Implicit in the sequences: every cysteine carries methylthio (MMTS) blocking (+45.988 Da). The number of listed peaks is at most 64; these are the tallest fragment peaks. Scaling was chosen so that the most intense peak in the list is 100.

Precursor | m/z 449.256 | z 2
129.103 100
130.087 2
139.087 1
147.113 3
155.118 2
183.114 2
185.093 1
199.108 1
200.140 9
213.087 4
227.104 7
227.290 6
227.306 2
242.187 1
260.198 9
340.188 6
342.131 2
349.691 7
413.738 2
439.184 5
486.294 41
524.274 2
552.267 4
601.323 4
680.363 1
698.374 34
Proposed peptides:
* AKPDPELK - secure
PTMs: none
Theoretical neutral mass: 896.4967 Da
Explained intensity: 95%
Backbone bonds with an ion: 6 of 7
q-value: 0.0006
Measured neutral mass: 896.497 Da
Fragment ions: {"y1-H2O": 129.103, "y1-NH3": 130.087, "y1": 147.113, "b2-NH3": 183.114, "internal-PD-CO": 185.093, "internal-PE-CO": 199.108, "b2": 200.140, "internal-PD": 213.087, "internal-PE": 227.104, "y2-H2O": 242.187, "y2": 260.198, "internal-PEL": 340.188, "internal-DPE": 342.131, "y6++": 349.691, "y7++": 413.738, "internal-PDPE": 439.184, "y4": 486.294, "internal-PDPEL": 552.267, "y5": 601.323, "y6-H2O": 680.363, "y6": 698.374}

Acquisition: The sample is from Arabidopsis thaliana. Conditions of this sample: strain: Col-0; material: seedlings, 7-day-old; extract: streptavidin pull-down of biotinylated proteins, on-bead trypsin digest. Protease for the digest: trypsin. Acquisition details: instrument Orbitrap Exploris 480, fragmentation HCD.